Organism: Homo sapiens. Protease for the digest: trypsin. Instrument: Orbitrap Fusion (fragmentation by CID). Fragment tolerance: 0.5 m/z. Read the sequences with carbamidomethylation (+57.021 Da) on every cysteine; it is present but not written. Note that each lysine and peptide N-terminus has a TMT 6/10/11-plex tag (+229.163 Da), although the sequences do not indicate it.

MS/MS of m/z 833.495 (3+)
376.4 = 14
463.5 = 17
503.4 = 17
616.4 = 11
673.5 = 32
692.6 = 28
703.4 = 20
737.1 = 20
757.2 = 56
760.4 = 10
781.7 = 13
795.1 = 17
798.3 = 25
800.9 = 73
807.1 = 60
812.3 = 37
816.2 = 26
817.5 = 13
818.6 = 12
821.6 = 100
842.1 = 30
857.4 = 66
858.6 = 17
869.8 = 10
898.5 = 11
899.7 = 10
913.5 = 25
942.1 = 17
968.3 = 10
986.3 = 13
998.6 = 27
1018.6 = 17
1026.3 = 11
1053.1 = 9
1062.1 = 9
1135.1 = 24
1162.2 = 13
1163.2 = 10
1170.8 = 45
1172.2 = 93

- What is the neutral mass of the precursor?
  2497.463 Da, obtained as 3 × (m/z − 1.00728).

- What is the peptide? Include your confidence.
  #1 SGEISLPIKEEPSPISK (0.99)

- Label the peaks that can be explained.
  376.4	y1
463.5	y2
673.5	y4
760.4	y5
857.4	y6
737.1	y9^2
842.1	y11^2
898.5	y12^2
942.1	y13^2
998.6	y14^2
503.4	b3
616.4	b4
703.4	b5
692.6	b9^2
757.2	b10^2
821.6	b11^2
1018.6	b15^2
1062.1	b16^2
913.5	b7 or b13^2
858.6	y6 isotope

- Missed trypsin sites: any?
  Missed cleavages: 1; C-terminal to K9.

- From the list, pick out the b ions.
  b3, b4, b5, b9, b10, b11, b15 and b16.

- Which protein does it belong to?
  Myocardin-related transcription factor B (MRTFB, Q9ULH7), residues 909 to 925.

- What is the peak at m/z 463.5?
  The annotation at m/z 463.5 is y2, which stands for the last 2 residues (SK), charge 1+.